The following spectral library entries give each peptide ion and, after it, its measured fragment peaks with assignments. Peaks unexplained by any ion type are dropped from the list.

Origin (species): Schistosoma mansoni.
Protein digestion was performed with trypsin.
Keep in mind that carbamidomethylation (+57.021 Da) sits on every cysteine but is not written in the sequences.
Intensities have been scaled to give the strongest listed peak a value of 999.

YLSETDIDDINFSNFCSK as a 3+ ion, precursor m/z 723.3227
189.087 75 internal-SE-CO
201.123 142 internal-LS
202.082 57 internal-SN
217.082 225 internal-SE
217.096 32 internal-FS-H2O
228.134 47 internal-IN
229.118 106 internal-DI
231.060 36 internal-DD
234.145 157 y2
235.108 33 internal-FS
249.160 523 a2
262.118 79 y4-H2O 2+
277.154 193 b2
308.106 35 internal-FC
318.130 53 internal-SET
331.141 50 internal-NFS-H2O
344.145 95 internal-DID
349.151 115 internal-NFS
364.186 37 b3
394.175 482 y3
433.157 137 internal-SETD
541.244 279 y4
638.259 35 y5-NH3
655.285 363 y5
691.290 64 b6-H2O
709.303 158 b6
742.318 999 y6
804.380 60 b7-H2O
889.385 532 y7
986.405 223 y8-NH3
1003.427 509 y8
1034.429 65 b9-H2O
1052.443 154 b9
Assignment confidence: 99%